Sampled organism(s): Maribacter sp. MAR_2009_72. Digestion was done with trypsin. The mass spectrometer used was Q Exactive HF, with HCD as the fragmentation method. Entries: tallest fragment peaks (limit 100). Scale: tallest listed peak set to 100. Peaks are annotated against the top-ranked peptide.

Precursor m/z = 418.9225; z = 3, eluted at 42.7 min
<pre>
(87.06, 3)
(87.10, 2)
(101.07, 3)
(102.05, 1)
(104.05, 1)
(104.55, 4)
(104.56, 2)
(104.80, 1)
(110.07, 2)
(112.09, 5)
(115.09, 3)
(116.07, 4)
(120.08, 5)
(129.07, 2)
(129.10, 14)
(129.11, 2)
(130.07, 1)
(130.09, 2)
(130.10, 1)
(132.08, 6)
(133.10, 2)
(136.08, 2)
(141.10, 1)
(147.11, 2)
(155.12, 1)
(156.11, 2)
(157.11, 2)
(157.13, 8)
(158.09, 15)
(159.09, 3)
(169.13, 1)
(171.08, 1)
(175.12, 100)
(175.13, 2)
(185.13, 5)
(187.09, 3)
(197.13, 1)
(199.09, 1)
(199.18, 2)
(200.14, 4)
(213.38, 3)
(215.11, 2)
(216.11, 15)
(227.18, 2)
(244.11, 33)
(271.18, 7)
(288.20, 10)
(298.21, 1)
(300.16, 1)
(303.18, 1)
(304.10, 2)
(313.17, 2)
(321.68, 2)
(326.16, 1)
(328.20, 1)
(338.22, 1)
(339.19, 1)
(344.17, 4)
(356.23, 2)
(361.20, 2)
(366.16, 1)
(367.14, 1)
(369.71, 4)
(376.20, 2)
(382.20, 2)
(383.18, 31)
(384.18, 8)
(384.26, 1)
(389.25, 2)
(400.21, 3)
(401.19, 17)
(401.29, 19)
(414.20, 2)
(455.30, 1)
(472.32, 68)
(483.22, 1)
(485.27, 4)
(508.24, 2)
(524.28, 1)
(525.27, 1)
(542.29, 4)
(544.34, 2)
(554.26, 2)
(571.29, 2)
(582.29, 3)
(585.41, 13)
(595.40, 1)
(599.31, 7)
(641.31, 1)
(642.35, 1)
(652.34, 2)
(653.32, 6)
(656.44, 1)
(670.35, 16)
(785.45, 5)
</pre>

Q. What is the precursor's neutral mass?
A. The value is 1253.746 Da, the product of (m/z − 1.00728) and 3.

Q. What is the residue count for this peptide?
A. The peptide has 12 residues.

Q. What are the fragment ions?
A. 175.12: y1 | 288.20: y2 | 401.29: y3 | 472.32: y4 | 585.41: y5 | 656.44: y6 | 129.07: b2 | 356.23: b4 | 485.27: b5 | 599.31: b6 | 300.16: b6^2 | 670.35: b7 | 157.11: y1-H2O | 158.09: y1-NH3 | 271.18: y2-NH3 | 384.26: y3-NH3 | 455.30: y4-NH3 | 120.08: b3-H2O^2 | 338.22: b4-H2O | 582.29: b6-NH3 | 652.34: b7-H2O | 653.32: b7-NH3 | 101.07: a2 | 642.35: a7 | 157.13: internal-AL-CO | 185.13: internal-AL | 199.18: internal-IL-CO | 200.14: internal-AK | 227.18: internal-IL | 298.21: internal-LAI | 414.20: internal-VENA | 87.06: Imm-N | 102.05: Imm-E | 112.09: Imm-R-NH3 | 129.11: Imm-R

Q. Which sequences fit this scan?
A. GAKVENALAILR
Reliability: very strong, 99%

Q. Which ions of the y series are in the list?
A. y1, y2, y3, y4, y5 and y6.

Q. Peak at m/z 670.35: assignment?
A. The ion b7 gives the peak at m/z 670.35; it corresponds to the first 7 residues (GAKVENA), charge 1+.

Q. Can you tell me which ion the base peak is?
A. m/z 175.12 is labelled y1, which refers to the last residue (R), charge 1+.

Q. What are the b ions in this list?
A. b2, b4, b5, b6 and b7.